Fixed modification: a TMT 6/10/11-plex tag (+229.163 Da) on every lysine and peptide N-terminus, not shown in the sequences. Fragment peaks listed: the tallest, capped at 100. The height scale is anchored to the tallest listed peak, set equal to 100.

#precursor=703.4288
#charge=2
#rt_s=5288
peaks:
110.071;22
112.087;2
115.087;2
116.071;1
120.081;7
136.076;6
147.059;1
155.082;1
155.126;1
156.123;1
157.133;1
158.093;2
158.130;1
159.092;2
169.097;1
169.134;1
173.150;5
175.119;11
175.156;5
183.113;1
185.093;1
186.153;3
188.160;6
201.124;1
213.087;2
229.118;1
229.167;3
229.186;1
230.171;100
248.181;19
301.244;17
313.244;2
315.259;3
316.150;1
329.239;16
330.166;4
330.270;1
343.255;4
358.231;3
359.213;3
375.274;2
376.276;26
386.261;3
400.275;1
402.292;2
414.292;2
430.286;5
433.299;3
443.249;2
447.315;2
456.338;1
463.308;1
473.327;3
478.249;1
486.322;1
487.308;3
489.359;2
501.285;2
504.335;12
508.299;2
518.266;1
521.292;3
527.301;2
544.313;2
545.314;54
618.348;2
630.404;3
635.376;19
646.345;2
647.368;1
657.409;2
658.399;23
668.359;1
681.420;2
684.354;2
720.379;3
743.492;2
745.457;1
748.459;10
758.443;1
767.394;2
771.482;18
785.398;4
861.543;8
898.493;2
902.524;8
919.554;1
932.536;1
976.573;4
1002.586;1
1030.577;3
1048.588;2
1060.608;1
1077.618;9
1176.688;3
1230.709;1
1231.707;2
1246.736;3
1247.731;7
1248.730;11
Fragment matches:
m/z 376.276: y1
m/z 504.335: y2
m/z 635.376: y3
m/z 748.459: y4
m/z 861.543: y5
m/z 976.573: y6
m/z 1077.618: y7
m/z 329.239: b1
m/z 430.286: b2
m/z 545.314: b3
m/z 658.399: b4
m/z 771.482: b5
m/z 902.524: b6
m/z 1030.577: b7
m/z 486.322: y2-H2O
m/z 487.308: y2-NH3
m/z 618.348: y3-NH3
m/z 527.301: b3-H2O
m/z 301.244: a1
m/z 402.292: a2
m/z 630.404: a4
m/z 743.492: a5
m/z 1002.586: a7
m/z 201.124: int(DI-CO)
m/z 229.118: int(DI)
m/z 330.166: int(TDI)
m/z 443.249: int(TDII)
m/z 230.171: tag ion
Putative peptide: VTDIIMQK
Confidence: 0.99
Lower-ranked matches: none
PTMs: only the fixed ones
Elemental formula: C57[13C]8H114N12[15N]2O17S
Calculated monoisotopic mass: 1404.8416 Da
Share of listed intensity explained: 62%
Backbone bonds with an ion: 7 of 7
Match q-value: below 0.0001
Taxon: Homo sapiens

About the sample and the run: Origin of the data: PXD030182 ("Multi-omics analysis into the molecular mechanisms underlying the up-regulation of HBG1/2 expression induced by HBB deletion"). The sample was obtained from Homo sapiens. Sample details: strain: HUDEP2; material: cells; mixed conditions: wild type and HBB knockout. Proteolysis: trypsin. The spectra come from LTQ Orbitrap, and fragmentation was by HCD.